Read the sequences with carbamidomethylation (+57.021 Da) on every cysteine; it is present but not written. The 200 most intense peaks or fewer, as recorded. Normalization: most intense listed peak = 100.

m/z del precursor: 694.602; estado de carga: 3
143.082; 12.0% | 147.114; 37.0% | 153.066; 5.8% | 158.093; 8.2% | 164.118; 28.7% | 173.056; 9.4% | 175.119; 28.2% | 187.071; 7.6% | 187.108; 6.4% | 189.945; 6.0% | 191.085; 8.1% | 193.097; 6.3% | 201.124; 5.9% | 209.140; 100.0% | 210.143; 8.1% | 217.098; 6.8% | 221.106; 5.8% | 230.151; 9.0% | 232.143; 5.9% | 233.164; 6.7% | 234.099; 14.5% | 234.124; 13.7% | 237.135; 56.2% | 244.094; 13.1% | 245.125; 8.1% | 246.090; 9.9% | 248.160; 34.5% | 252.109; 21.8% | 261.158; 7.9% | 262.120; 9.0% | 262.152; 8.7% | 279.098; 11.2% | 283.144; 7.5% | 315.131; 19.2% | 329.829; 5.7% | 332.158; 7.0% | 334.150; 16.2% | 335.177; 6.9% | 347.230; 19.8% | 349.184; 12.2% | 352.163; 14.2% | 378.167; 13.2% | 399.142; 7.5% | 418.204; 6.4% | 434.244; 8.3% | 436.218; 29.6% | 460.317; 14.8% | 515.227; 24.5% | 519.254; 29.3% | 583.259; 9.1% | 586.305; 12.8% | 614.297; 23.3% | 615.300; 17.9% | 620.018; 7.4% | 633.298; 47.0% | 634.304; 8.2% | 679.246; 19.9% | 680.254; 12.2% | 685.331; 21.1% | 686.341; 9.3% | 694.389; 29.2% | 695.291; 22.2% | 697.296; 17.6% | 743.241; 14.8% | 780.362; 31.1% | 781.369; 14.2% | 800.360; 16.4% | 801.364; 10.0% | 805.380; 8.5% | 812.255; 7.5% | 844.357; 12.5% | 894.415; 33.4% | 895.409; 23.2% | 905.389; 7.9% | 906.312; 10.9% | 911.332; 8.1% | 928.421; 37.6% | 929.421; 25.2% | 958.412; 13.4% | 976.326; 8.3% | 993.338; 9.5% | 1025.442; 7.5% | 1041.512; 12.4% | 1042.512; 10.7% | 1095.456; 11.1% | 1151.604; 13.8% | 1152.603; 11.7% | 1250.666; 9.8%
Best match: GGHM(ox)DDGGYSMNFNM(ox)SSSR
Assignment confidence: 99%
Other candidates: none close
Calculated monoisotopic mass: 2080.7673 Da
Explained intensity: 29%
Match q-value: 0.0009
Peak assignments: 175.12: y1; 262.15: y2; 349.18: y3; 436.22: y4; 583.26: y5; 697.30: y6; 844.36: y7; 958.41: y8; 252.11: b3; 399.14: b4; 743.24: b8; 906.31: b9; 993.34: b10; 158.09: y1-NH3; 245.13: y2-NH3; 332.16: y3-NH3; 418.20: y4-H2O; 519.25: y5-CH4SO; 633.30: y6-CH4SO; 780.36: y7-CH4SO; 234.10: b3-H2O; 679.25: b8-CH4SO; 634.30: y6-CH4SO+i; 680.25: b8-CH4SO+i; 781.37: y7-CH4SO+i

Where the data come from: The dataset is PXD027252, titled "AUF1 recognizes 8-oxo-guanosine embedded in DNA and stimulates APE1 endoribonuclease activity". Sample species: Homo sapiens. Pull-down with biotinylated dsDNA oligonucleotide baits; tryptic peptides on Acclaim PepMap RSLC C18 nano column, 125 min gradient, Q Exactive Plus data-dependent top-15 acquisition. The protease here was trypsin. How were the ions fragmented? By HCD.